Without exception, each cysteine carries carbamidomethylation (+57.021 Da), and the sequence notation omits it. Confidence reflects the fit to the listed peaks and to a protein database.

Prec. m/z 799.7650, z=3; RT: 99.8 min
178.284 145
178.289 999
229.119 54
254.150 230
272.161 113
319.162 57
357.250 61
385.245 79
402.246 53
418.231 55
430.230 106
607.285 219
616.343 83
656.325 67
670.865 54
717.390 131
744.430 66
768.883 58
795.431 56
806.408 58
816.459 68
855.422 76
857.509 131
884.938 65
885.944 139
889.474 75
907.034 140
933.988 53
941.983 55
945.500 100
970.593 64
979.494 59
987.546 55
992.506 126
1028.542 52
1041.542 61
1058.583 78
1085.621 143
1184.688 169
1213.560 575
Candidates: {"LDELNAAQMQVVDLINVLVDGK": "probable"}
Mods: none | Chemical formula: C104H177N27O35S | Monoisotopic mass: 2396.2621 Da | Error: +4.6 ppm | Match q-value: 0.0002 | Measured neutral mass: 2396.273 Da | Stretches of unproven order: L1-D2, E3-A6, A7-Q8, M9-V11, N16-L18, D20-K22
Ions assigned: y3 at 319.162, y4 at 418.231, y7 at 744.430, y8 at 857.509, y9 at 970.593, y10 at 1085.621, y11 at 1184.688, b2 at 229.119, b6 at 656.325, b8 at 855.422

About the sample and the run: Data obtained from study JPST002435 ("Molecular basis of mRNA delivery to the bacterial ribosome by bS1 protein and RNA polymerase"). Sample: Escherichia coli. Proteins were digested with trypsin. Run on Orbitrap Fusion Lumos, fragmented with HCD.